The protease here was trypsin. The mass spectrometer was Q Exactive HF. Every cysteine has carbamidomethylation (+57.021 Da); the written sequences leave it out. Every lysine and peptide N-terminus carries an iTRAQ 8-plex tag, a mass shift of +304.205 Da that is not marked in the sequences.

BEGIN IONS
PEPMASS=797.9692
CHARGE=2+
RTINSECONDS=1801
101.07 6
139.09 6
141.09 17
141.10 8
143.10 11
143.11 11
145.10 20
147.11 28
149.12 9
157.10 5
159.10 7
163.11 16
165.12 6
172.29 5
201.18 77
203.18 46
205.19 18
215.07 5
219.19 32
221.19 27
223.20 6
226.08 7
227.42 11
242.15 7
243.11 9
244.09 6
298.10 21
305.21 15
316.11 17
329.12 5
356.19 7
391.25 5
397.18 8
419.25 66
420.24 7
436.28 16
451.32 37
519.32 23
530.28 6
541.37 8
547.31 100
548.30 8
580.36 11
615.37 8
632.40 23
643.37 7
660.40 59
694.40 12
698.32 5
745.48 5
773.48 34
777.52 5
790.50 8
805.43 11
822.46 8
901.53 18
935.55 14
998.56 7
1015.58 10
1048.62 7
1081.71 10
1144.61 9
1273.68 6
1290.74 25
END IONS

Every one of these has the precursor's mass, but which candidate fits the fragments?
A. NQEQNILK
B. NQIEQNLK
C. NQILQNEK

Answer: C (NQILQNEK).

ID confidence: 99%
Ions assigned:
547.31	b2
419.25	b1
660.40	b3
451.32	y1
773.48	b4
519.32	a2
632.40	a3
901.53	b5
305.21	intact tag
935.55	y5
694.40	y3
580.36	y2
805.43	y4-17
1015.58	b6
1144.61	b7
822.46	y4
242.15	int. QI
643.37	b3-17
226.08	int. NE-18
998.56	b6-17
1048.62	y6
530.28	b2-17
244.09	int. NE
101.07	imm(Q)
391.25	a1
745.48	a4